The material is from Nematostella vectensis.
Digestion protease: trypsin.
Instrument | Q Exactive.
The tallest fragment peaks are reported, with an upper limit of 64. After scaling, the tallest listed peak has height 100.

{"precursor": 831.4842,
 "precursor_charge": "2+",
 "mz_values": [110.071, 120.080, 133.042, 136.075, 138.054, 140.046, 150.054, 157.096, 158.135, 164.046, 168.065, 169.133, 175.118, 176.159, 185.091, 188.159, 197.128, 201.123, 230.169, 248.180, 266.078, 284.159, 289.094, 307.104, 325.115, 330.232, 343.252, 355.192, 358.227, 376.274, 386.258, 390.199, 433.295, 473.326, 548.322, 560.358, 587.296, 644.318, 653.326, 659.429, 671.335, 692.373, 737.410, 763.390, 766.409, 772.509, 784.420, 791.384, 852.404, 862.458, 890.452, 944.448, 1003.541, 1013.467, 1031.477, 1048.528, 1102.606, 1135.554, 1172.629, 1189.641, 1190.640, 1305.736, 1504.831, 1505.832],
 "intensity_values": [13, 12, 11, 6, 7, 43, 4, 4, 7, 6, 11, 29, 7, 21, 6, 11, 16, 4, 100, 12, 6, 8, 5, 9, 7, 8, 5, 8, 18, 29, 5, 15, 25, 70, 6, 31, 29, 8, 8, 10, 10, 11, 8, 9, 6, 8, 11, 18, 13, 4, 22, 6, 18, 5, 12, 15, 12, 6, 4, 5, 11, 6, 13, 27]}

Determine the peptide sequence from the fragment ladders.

Precursor neutral mass is 1660.954 Da (m/z 831.4842, charge state 2+).

The y series is read from the C-terminus and starts from water plus a proton (19.018):
y1 376.274: +357.256 = K(+229.16)
y2 473.326: +97.052 = P
y3 560.358: +87.032 = S
y4 659.429: +99.071 = V
y5 772.509: +113.080 = L/I
From the last y ion to the intact peptide (MH+): 889.45 = residues left unassigned

b series, reading in from the N-terminus, initial value a proton (1.007):
b1 358.227: +357.220 = Q with the terminal +229.16
b ion 587.296: +229.069 = possibly D + N (order not shown)
b ion 644.318: +57.022 = G
b ion 791.384: +147.066 = F
b ion 890.452: +99.068 = V
b ion 1003.541: +113.089 = L/I
b ion 1102.606: +99.065 = V
b ion 1189.641: +87.035 = S
The whole peptide (MH+ - H2O) lies 454.31 above the last b ion, matching possibly K(+229.16) + P (order not shown)

Together the steps give (tmt)-Q(229.069 Da)GFVLVSPK(tmt), with each open stretch written as its mass. Each L may be isoleucine.

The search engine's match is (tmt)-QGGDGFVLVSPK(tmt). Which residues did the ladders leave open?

Gap 229.069 -> GGD (229.070)
Calculated mass 1660.955 Da; observed 1660.954 Da.

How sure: near certain, 99%
Peak labels: {"230.169": "whole tag", "473.326": "y2", "560.358": "y3", "376.274": "y1", "587.296": "b4", "890.452": "b7", "791.384": "b6", "358.227": "b1", "1003.541": "b8", "1102.606": "b9", "120.080": "Imm-F", "659.429": "y4", "763.390": "a6", "644.318": "b5", "772.509": "y5", "284.159": "internal VSP", "330.232": "a1", "1189.641": "b10", "862.458": "a7"}